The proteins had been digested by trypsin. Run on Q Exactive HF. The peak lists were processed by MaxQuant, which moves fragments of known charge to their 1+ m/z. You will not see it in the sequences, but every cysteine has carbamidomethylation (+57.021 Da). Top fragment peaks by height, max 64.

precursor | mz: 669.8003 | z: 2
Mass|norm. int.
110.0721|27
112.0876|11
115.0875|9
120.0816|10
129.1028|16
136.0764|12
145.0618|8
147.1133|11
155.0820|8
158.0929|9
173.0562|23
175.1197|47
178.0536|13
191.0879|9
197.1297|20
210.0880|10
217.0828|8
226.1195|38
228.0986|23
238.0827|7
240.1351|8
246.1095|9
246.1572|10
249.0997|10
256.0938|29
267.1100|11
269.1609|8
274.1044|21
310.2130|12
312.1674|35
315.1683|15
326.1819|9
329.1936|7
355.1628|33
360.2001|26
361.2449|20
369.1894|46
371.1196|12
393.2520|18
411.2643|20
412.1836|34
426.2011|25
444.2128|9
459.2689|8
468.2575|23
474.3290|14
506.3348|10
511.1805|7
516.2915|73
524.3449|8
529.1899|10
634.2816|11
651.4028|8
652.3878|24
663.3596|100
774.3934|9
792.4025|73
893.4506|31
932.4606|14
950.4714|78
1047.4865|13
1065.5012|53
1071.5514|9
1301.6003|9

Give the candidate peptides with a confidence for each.
* DGTDGTEFGVNAR [0.99]

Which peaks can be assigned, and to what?
663.36 y6, 950.47 y9, 516.29 y5, 792.40 y7, 1065.50 y10, 175.12 y1, 893.45 y8, 256.09 b3-H2O, 360.20 y3, 173.06 b2, 274.10 b3, 932.46 y9-H2O, 1047.49 y10-H2O, 371.12 b4-H2O, 112.09 imm(R-NH3), 120.08 imm(F), 529.19 b6-H2O, 246.16 y2, 158.09 y1-NH3, 246.11 a3, 774.39 y7-H2O, 217.08 int(TD), 459.27 y4, 145.06 a2

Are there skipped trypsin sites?
Count: 0.